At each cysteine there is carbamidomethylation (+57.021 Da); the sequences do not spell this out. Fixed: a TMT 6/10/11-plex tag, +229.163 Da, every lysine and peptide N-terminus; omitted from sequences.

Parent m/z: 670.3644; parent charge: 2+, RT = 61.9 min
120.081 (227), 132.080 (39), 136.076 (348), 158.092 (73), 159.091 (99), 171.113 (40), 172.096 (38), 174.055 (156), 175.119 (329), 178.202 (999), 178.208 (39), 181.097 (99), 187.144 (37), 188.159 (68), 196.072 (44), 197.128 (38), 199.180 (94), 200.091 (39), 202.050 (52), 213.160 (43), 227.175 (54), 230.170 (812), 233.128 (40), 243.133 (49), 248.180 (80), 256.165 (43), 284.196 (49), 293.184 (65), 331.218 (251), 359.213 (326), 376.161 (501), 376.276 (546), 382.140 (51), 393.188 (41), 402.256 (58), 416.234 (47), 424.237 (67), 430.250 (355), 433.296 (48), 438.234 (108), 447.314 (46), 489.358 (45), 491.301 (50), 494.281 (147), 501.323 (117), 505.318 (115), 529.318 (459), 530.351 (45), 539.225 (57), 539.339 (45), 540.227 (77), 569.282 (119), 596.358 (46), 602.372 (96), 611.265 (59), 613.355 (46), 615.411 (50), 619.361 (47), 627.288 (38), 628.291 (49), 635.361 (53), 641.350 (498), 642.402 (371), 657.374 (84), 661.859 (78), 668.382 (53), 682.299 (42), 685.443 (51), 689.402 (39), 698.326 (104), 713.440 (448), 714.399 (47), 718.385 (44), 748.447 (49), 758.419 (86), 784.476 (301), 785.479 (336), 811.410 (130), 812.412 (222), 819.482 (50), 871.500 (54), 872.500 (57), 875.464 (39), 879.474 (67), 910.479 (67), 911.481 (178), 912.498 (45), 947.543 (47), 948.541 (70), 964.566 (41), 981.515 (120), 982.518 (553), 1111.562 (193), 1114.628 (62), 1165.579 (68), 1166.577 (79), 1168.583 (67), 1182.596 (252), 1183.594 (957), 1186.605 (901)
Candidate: EAVLAAYW(+31.99)R
How sure: very likely, 90%
Monoisotopic mass: 1338.7135 Da
Precursor mass error: +0.6 ppm
Matched intensity: 37%
Bonds covered: 8 of 8
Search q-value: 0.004
Peak assignments: 175.12 is y1+ | 393.19 is y2+ | 627.29 is y4+ | 698.33 is y5+ | 811.41 is y6+ | 910.48 is y7+ | 981.52 is y8+ | 359.21 is b1+ | 430.25 is b2+ | 529.32 is b3+ | 642.40 is b4+ | 713.44 is b5+ | 784.48 is b6+ | 947.54 is b7+ | 158.09 is y1-NH3+ | 376.16 is y2-NH3+ | 539.23 is y3-NH3+ | 331.22 is a1+ | 402.26 is a2+ | 501.32 is a3+ | 685.44 is a5+ | 256.17 is internal LAA | 284.20 is internal AVL | 136.08 is imm(Y) | 159.09 is imm(W) | 230.17 is cleaved tag

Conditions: Species sampled: Mus musculus. Liver lysed in 8 M urea/TEAB, digested with LysC and trypsin, TMT 10-plex labelled, basic pH reverse-phase fractionation into 24 fractions, each run 2 h on Easy nLC 1200 with Orbitrap Fusion Lumos, HCD MS2. Sample conditions: run type: fraction series; material: liver; genotype: Hlcs floxed; time: 24 h fasted; tmt mix: eGFP-injected control and iCre-injected Hlcs liver knockout; fraction: 9. For digestion, trypsin was used. Run on Orbitrap Fusion Lumos, fragmented with HCD.